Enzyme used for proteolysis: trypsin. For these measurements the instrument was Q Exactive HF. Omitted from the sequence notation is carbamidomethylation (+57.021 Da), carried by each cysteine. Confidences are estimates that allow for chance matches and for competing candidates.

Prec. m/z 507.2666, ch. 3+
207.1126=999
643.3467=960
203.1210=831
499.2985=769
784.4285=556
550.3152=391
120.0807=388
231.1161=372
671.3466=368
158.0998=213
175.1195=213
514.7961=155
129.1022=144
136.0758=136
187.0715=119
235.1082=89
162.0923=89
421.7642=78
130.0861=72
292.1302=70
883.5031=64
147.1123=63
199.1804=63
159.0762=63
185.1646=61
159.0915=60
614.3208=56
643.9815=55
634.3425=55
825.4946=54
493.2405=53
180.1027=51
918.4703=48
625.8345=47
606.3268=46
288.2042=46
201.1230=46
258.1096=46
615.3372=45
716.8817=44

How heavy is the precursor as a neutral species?
Subtract 1.00728 from the m/z and multiply the result by 3: 1518.778 Da.

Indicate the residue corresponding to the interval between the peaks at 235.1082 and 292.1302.
The residue mass of glycine (G) is 57.0215, which matches the gap of 57.0220.

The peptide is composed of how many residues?
Residues: 14.

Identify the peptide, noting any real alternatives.
SFGEAGEGLVELRR
Confidence: 99%

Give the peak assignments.
120.0807 -> immonium F; 159.0762 -> internal-GE-CO; 175.1195 -> y1; 187.0715 -> internal-GE; 207.1126 -> a2; 235.1082 -> b2; 258.1096 -> internal-GEA; 292.1302 -> b3; 421.7642 -> y7²⁺; 514.7961 -> y9²⁺; 550.3152 -> y10²⁺; 606.3268 -> y11-NH3²⁺; 634.3425 -> y12-H2O²⁺; 643.3467 -> y12²⁺; 716.8817 -> y13²⁺; 825.4946 -> y7-NH3

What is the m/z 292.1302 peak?
The identity of the m/z 292.1302 peak is b3: the first 3 residues (SFG), charge 1+.

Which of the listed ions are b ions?
b2 and b3.

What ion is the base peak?
The peak at m/z 207.1126 comes from a2, that is, the first 2 residues (SF), charge 1+, minus CO.

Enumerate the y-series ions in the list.
y1, y7, y9, y10, y12 and y13.